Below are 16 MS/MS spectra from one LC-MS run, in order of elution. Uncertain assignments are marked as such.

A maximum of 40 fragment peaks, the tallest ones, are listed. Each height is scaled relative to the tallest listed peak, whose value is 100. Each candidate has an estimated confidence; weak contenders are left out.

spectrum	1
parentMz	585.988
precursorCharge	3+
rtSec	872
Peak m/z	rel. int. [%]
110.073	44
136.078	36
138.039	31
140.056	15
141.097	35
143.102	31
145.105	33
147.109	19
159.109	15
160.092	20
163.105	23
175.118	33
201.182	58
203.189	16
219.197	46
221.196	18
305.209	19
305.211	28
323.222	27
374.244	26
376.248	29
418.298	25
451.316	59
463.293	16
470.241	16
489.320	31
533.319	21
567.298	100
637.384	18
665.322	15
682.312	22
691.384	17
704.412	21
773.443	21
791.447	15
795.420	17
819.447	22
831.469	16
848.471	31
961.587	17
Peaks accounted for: 175.118 is y1 +R, 470.241 is y4 +ASH, 567.298 is y5 +P, 682.312 is y6 +D, 795.420 is y7 +I, 376.248 is b1 +(itraq8)-A, 704.412 is b4 +LTN, 791.447 is b5 +S, 848.471 is b6 +G, 773.443 is b5-H2O, 110.073 is imm. H, 305.211 is tag ion
Ranking:
#1 (itraq8)-ALTNSGLIDPASHR 99%
Monoisotopic mass: 1754.9582 Da
Precursor neutral mass: 1754.942 Da

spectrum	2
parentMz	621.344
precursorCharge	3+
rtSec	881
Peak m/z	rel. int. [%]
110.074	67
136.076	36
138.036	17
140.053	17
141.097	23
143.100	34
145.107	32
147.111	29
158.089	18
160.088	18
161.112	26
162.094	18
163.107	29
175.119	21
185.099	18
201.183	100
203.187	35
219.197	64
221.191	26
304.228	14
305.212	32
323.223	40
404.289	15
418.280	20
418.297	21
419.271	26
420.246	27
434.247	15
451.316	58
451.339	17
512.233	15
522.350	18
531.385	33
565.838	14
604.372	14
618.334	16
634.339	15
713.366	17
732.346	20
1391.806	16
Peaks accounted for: 451.316 is y1 +K(itraq8), 522.350 is y2 +A, 418.297 is b1 +(itraq8)-I, 531.385 is b2 +I, 136.076 is imm. Y, 305.212 is tag ion
Ranking:
#1 (itraq8)-IIPGYGGGM(ox)SSAK(itraq8) 90%
Monoisotopic mass: 1861.0229 Da
Precursor neutral mass: 1861.010 Da

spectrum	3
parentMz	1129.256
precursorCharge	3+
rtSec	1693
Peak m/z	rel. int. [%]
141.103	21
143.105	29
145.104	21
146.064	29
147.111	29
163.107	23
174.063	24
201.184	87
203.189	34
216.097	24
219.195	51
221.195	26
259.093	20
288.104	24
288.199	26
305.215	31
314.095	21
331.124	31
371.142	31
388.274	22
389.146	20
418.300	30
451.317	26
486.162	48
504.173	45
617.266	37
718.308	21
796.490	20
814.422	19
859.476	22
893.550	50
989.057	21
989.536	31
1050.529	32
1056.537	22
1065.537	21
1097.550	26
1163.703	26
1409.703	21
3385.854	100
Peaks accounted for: 451.317 is y1 +K(itraq8), 796.490 is y4 +PFT, 893.550 is y5 +P, 1163.703 is y7 +RN, 989.057 is y14++, 288.104 is b2 +(ac)-MN, 389.146 is b3 +T, 504.173 is b4 +D, 617.266 is b5 +I, 718.308 is b6 +T, 1409.703 is b10, 371.142 is b3-H2O, 486.162 is b4-H2O, 146.064 is a1, 331.124 is internal NTD, 305.215 is tag ion
Ranking:
#1 (ac)-MNTDITASTK(itraq8)PEYPVIDRNPPFTK(itraq8) 90%
Monoisotopic mass: 3384.7849 Da
Precursor neutral mass: 3384.746 Da

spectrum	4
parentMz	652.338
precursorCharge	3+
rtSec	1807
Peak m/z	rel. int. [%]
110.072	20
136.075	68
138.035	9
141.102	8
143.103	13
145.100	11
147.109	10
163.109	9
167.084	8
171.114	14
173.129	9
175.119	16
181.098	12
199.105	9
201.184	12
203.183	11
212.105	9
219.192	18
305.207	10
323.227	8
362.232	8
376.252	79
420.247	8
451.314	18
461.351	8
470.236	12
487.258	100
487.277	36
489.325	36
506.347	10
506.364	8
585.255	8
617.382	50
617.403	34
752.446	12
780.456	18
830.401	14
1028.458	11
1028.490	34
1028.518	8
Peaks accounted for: 175.119 is y1 +R, 487.258 is y4 +PNT, 830.401 is y7 +VED, 1028.490 is y9 +PT, 376.252 is b1 +(itraq8)-A, 489.325 is b2 +L, 617.382 is b3 +Q, 780.456 is b4 +Y, 470.236 is y4-NH3, 585.255 is y5-NH3, 181.098 is internal PT-H2O, 199.105 is internal PT, 136.075 is imm. Y
Ranking:
#1 (itraq8)-ALQYFPTVEDPNTR 99%
Monoisotopic mass: 1954.0103 Da
Precursor neutral mass: 1953.992 Da

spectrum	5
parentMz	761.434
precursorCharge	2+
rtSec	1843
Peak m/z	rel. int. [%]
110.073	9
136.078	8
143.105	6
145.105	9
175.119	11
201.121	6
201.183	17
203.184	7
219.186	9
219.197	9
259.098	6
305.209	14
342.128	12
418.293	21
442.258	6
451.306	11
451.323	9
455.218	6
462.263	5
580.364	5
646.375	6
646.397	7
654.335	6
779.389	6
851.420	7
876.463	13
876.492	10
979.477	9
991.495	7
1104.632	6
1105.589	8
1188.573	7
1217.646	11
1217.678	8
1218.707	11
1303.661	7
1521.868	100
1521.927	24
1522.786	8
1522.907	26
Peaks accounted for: 175.119 is y1 +R, 462.263 is y4 +SLS, 646.375 is y6 +AL, 876.463 is y8 +TE, 991.495 is y9 +D, 418.293 is b1 +(itraq8)-L, 646.397 is b3 +ID, 876.492 is b5 +TE, 1521.868 is p, 305.209 is tag ion
Ranking:
#1 (itraq8)-LIDTEALSLSR 90%
Monoisotopic mass: 1520.8717 Da
Species: Arachis hypogaea
Precursor neutral mass: 1520.853 Da

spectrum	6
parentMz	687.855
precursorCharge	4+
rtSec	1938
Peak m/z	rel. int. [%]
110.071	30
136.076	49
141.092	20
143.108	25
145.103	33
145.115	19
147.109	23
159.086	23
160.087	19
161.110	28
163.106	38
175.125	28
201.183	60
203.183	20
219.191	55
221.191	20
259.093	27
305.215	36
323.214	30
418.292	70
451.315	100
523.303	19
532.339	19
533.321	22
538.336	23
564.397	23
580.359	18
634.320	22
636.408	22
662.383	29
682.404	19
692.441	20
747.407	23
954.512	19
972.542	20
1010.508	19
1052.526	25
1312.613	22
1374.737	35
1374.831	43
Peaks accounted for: 451.315 is y1 +K(itraq8), 564.397 is y2 +L, 662.383 is y9++, 418.292 is b1 +(itraq8)-I, 954.512 is b6, 1312.613 is b9 +END
Ranking:
#1 (itraq8)-ISQSFSENDLLVGTNM(ox)QLK(itraq8) 90%
Monoisotopic mass: 2747.4625 Da
Precursor neutral mass: 2747.391 Da

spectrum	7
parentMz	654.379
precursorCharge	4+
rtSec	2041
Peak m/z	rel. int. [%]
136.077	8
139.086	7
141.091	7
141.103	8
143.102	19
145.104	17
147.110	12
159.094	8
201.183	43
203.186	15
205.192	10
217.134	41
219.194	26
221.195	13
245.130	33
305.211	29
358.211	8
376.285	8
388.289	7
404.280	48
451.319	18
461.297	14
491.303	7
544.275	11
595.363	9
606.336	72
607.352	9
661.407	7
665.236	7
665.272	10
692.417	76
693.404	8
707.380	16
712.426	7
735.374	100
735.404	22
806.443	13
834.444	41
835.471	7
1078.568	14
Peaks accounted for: 451.319 is y1 +K(itraq8), 595.363 is y3 +SG, 692.417 is y4 +P, 712.426 is y8++, 404.280 is b1 +(itraq8)-V, 491.303 is b2 +S, 606.336 is b3 +D, 735.374 is b4 +E, 834.444 is b5 +V, 1078.568 is b7 +PF, 376.285 is a1, 707.380 is a4, 358.211 is internal PFL, 544.275 is internal PFLAD, 305.211 is tag ion
Ranking:
#1 (itraq8)-VSDEVPFLADLK(itraq8)PSGK(itraq8) 99%
Monoisotopic mass: 2613.5146 Da
Precursor neutral mass: 2613.487 Da

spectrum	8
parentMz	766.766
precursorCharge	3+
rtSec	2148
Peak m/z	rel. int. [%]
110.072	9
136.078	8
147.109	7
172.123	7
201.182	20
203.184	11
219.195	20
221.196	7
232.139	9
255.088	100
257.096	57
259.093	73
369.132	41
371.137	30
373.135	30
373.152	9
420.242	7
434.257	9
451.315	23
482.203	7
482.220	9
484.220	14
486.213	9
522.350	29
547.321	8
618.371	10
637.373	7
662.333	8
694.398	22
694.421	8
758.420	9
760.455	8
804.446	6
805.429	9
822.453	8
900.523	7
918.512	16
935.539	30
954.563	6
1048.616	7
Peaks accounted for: 451.315 is y1 +K(itraq8), 954.563 is y6, 434.257 is b1 +(itraq8)-E, 618.371 is b3 +IA, 760.455 is b5 +AA, 918.512 is b7 +TG, 420.242 is y5-H2O++, 900.523 is b7-H2O, 136.078 is imm. Y
Ranking:
#1 (itraq8)-EIAAATGVVLDPVYSGK(itraq8) 90%
Monoisotopic mass: 2297.3092 Da
Precursor neutral mass: 2297.276 Da

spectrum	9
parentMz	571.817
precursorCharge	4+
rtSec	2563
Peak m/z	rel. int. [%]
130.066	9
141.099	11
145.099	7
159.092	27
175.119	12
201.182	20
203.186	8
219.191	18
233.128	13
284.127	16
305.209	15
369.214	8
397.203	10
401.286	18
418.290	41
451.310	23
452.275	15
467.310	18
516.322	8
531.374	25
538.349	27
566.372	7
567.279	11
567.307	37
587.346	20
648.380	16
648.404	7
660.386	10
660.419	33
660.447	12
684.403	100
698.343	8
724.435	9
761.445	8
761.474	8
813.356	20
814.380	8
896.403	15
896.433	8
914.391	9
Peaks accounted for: 451.310 is y1 +K(itraq8), 538.349 is y2 +S, 724.435 is y3 +W, 418.290 is b1 +(itraq8)-L, 531.374 is b2 +L, 660.419 is b3 +E, 567.307 is p-H2O++++, 159.092 is imm. W, 305.209 is tag ion
Ranking:
#1 (itraq8)-LLEPPYVDSLEWSK(itraq8) 45%
#2 (itraq8)-LLEPPYVDSIEWSK(itraq8) 45%
The I/L forms fit the peaks equally well.
Precursor neutral mass: 2283.239 Da

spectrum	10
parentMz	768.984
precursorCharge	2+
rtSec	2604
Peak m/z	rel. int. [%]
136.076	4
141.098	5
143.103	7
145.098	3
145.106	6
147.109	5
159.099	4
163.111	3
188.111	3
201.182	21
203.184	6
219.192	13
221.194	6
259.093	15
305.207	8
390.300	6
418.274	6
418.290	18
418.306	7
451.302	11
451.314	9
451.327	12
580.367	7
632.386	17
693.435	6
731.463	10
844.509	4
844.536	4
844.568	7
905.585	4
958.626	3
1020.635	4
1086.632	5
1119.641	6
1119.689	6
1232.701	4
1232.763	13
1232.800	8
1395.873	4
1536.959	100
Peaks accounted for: 451.314 is y1 +K(itraq8), 580.367 is y2 +E, 693.435 is y3 +L, 905.585 is y5 +VL, 1020.635 is y6 +D, 1119.689 is y7 +V, 418.290 is b1 +(itraq8)-I, 632.386 is b3 +VD, 731.463 is b4 +V, 844.536 is b5 +L, 390.300 is a1, 1536.959 is p
Ranking:
#1 (itraq8)-IVDVLLEK(itraq8) 80%
#2 (itraq8)-LVDVLLEK(itraq8) 20%
The I/L forms fit the peaks equally well.
Precursor neutral mass: 1535.953 Da

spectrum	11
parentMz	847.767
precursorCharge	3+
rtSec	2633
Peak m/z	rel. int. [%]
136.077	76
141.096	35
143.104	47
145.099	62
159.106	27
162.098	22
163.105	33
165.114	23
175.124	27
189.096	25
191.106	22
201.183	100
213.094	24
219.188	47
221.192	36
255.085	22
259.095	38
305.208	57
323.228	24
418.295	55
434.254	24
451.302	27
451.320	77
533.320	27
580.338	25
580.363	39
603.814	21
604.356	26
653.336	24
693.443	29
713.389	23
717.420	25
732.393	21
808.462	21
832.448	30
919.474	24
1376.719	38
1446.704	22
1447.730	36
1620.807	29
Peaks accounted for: 451.320 is y1 +K(itraq8), 603.814 is b7++, 653.336 is b8++ +V, 1376.719 is b9 +A, 1447.730 is b10 +A, 136.077 is imm. Y
Ranking:
#1 (itraq8)-MEREENLVAAFAYFDK(itraq8) 90%
Monoisotopic mass: 2540.3195 Da
Precursor neutral mass: 2540.279 Da

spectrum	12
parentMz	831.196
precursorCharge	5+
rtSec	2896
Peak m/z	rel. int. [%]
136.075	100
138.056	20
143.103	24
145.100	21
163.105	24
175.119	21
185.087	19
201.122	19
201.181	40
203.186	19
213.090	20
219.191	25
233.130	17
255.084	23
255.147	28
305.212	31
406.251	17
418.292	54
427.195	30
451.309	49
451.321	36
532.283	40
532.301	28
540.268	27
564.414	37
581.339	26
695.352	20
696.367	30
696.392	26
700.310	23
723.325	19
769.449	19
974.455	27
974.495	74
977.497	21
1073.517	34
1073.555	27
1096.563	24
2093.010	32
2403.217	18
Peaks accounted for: 175.119 is y1 +R, 532.283 is y4 +PYP, 695.352 is y5 +Y, 2403.217 is y22, 418.292 is b1 +(itraq8)-I, 696.392 is b3 +YD, 974.495 is b5 +YD, 1073.555 is b6 +V, 255.147 is y2-NH3, 136.075 is imm. Y, 305.212 is tag ion
Ranking:
#1 (itraq8)-IYDYDVYNDLGNPDVDNSLARPILGGSSEYPYPR 60%
Precursor neutral mass: 4150.944 Da

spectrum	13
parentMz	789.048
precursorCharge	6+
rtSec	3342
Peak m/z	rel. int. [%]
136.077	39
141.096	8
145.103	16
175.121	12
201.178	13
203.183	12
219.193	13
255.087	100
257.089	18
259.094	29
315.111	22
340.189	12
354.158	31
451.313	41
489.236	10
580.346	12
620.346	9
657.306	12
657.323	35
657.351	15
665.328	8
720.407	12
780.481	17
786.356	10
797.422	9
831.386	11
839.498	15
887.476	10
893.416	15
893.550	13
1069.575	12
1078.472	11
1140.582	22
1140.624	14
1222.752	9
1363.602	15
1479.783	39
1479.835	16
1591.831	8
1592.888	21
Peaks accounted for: 175.121 is y1 +R, 489.236 is y4 +QEG, 657.323 is y6 +PA, 1078.472 is y9 +YEE, 1363.602 is y12 +PST, 1069.575 is b6, 1140.624 is b7 +A, 1479.783 is b10 +PLE, 1592.888 is b11 +I, 315.111 is internal PGC(cam), 136.077 is imm. Y
Ranking:
#1 (itraq8)-RPFYSNAPLEIYVQQGSGYFGLIFPGC(cam)PSTYEEPAQEGR 60%
Precursor neutral mass: 4728.244 Da

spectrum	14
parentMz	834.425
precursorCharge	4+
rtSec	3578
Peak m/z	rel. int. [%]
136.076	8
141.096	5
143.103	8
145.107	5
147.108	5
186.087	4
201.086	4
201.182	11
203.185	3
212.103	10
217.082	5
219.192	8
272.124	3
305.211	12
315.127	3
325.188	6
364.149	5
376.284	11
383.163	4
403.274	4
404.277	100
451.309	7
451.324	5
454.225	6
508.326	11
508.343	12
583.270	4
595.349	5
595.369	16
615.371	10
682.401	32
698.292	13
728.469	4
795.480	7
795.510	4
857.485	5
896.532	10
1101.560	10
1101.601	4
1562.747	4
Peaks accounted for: 451.324 is y1 +K(itraq8), 508.343 is y2 +G, 595.369 is y3 +S, 682.401 is y4 +S, 795.480 is y5 +L, 896.532 is y6 +T, 404.277 is b1 +(itraq8)-V, 615.371 is b3 +PN, 728.469 is b4 +L, 1101.560 is b7 +EED, 1562.747 is b11, 376.284 is a1, 186.087 is internal GQ, 201.086 is internal EA, 212.103 is internal PN, 217.082 is internal SE, 272.124 is internal EAA, 315.127 is internal GQE, 325.188 is internal PNL, 364.149 is internal AEY, 454.225 is internal PNLE, 583.270 is internal PNLEE, 698.292 is internal PNLEED, 136.076 is imm. Y, 305.211 is tag ion
Ranking:
#1 (itraq8)-VPNLEEDFGQEAAEYLSELTLSSGK(itraq8) 90%
Monoisotopic mass: 3333.7078 Da
Precursor neutral mass: 3333.671 Da

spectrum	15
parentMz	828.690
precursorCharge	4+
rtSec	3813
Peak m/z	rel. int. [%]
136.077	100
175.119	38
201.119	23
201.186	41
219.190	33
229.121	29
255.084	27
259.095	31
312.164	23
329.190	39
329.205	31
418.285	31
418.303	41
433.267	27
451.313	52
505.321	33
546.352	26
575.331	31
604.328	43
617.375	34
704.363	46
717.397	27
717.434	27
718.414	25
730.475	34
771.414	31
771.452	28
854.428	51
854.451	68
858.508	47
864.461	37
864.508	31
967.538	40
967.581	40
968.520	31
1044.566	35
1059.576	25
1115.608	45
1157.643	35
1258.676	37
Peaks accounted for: 175.119 is y1 +R, 329.190 is y3 +PG, 575.331 is y5 +FV, 704.363 is y6 +E, 418.303 is b1 +(itraq8)-I, 505.321 is b2 +S, 854.451 is b5 +YAD, 967.538 is b6 +L, 1258.676 is b8 +YQ, 312.164 is y3-NH3, 136.077 is imm. Y
Ranking:
#1 (itraq8)-ISYADLYQLAGVVAVEVTGGPTVEFVPGR 90%
Monoisotopic mass: 3310.7756 Da
Species: Arachis hypogaea
Precursor neutral mass: 3310.731 Da

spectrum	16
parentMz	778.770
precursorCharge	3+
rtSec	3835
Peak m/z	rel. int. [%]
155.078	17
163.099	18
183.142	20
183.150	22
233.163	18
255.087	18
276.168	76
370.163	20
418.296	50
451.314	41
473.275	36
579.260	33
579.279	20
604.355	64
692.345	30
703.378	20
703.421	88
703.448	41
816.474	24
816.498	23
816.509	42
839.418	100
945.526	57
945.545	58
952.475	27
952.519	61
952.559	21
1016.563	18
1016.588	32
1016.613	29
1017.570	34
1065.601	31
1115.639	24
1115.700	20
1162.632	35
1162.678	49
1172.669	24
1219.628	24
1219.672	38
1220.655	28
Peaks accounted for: 276.168 is y2 +TR, 579.279 is y5 +STD, 692.345 is y6 +L, 839.418 is y7 +F, 952.519 is y8 +I, 1065.601 is y9 +I, 1162.632 is y10 +P, 1219.672 is y11 +G, 418.296 is b1 +(itraq8)-I, 604.355 is b3 +GE, 703.421 is b4 +V, 816.509 is b5 +L, 945.545 is b6 +E, 1016.588 is b7 +A, 1172.669 is b9 +VG
Ranking:
#1 (itraq8)-IGEVLEAVGPIIFLSTDTR 99%
Monoisotopic mass: 2333.3149 Da
Precursor neutral mass: 2333.288 Da

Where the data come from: Taxon: Arachis hypogaea. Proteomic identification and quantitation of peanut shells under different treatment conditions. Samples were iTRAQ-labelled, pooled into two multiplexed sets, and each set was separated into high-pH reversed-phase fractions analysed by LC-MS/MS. Experimental condition: run type: fraction series; material: shell; extract: high-pH reversed-phase peptide fraction; itraq channels: mixed treatment conditions. Peptides were generated by digestion with trypsin. Instrument | TripleTOF 5600.